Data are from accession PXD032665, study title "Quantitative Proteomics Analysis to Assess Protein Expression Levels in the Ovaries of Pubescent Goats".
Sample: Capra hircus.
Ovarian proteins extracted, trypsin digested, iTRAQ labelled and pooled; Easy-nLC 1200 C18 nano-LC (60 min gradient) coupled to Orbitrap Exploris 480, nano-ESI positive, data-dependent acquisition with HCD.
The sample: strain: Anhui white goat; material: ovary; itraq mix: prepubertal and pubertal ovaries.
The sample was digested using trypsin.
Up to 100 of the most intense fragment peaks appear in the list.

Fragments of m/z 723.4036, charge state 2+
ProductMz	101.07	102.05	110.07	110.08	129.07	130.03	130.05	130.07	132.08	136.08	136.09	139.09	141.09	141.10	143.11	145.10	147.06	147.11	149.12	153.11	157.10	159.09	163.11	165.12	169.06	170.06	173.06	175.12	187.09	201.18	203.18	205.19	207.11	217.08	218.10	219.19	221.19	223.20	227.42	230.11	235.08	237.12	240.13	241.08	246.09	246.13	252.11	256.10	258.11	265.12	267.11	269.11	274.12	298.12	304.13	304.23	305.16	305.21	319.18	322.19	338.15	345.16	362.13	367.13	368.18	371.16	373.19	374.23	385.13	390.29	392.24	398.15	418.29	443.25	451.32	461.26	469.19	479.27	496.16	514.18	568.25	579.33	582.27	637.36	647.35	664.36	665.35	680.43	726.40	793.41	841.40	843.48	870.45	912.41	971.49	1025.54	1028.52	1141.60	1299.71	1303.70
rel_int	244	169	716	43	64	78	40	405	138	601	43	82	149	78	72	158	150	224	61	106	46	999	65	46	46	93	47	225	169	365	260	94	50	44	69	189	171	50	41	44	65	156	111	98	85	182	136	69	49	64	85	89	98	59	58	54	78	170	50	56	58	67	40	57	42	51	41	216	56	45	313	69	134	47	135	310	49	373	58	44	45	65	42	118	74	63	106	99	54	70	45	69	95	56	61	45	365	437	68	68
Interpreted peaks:
mz,ion
175.12,y1+ +R
322.19,y2+ +F
579.33,y5+ +GTV
726.40,y6+ +F
870.45,y8+ +GS
971.49,y9+ +T
1028.52,y10+ +G
418.29,b1+ +[iTRAQ8plex]-I
1025.54,b8+
305.16,y2-NH3+
Likeliest peptide: [iTRAQ8plex]-IGTGSFGTVFR
Reliability: 0.90
Not ruled out: none close
Monoisotopic mass: 1444.7981 Da | Share of listed intensity explained: 9% | Cleavages seen: 8 of 10 | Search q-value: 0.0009 | Stretches of unproven order: G4-S5, G7-T8